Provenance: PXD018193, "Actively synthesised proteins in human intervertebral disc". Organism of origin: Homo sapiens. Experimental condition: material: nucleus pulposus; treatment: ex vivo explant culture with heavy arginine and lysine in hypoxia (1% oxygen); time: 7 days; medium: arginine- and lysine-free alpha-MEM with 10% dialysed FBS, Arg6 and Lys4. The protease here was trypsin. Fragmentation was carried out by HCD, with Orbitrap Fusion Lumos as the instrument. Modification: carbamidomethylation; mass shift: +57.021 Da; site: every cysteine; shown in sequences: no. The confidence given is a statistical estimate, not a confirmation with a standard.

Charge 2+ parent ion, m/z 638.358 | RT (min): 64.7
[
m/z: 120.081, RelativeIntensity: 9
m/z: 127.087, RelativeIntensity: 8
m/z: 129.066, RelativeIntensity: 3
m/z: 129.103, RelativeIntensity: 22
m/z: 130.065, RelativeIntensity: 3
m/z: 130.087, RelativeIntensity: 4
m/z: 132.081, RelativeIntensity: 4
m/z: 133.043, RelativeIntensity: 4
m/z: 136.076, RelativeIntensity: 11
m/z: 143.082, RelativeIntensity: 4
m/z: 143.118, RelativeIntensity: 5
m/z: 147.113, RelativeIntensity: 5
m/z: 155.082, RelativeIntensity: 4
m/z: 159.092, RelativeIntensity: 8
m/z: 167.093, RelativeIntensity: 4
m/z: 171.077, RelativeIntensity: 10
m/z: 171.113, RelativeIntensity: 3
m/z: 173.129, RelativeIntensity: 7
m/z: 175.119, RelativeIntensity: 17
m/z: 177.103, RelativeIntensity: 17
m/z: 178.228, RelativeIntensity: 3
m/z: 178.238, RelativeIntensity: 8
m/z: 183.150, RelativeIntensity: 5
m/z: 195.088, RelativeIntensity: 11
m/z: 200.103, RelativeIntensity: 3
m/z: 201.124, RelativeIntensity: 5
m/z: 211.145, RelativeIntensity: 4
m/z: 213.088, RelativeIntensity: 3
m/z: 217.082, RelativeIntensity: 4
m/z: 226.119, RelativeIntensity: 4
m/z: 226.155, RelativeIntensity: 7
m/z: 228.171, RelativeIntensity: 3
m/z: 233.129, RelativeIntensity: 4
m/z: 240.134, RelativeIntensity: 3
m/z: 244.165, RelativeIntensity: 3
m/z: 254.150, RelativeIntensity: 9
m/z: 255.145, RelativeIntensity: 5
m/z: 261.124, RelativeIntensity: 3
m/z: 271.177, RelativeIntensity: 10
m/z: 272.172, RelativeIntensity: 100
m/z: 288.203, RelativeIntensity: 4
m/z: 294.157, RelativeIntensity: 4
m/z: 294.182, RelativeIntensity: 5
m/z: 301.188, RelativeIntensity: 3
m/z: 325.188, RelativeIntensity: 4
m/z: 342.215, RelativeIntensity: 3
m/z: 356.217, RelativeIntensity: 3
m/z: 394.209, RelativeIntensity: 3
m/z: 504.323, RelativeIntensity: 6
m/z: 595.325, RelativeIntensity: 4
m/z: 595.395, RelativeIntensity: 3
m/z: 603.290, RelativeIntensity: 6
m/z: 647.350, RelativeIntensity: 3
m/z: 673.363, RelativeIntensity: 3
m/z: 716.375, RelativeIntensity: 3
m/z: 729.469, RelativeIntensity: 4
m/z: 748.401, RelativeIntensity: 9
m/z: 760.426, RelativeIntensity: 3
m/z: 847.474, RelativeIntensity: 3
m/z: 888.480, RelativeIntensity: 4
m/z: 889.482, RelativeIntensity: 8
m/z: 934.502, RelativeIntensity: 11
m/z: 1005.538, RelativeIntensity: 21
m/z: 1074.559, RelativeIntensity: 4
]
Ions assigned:
272.172,y2
1005.538,y9
175.119,y1
934.502,y8
271.177,b2
254.150,b2-NH3
120.081,imm(F)
748.401,y6
173.129,int. VT-CO
255.145,y2-NH3
201.124,int. VT
143.082,b1
325.188,b3-NH3
847.474,y7
342.215,b3
647.350,y5
213.088,int. DP
What it could be:
- (+43.01)-VKASVTFLDPR	0.85
- another sequence or form	0.15
PTMs: carbamylation on the N-terminus
Theoretical neutral mass: 1274.6983 Da
Share of listed intensity explained: 47%
Protein match: Cartilage intermediate layer protein 1 (CILP, O75339)
Stretches of unproven order: F7-D9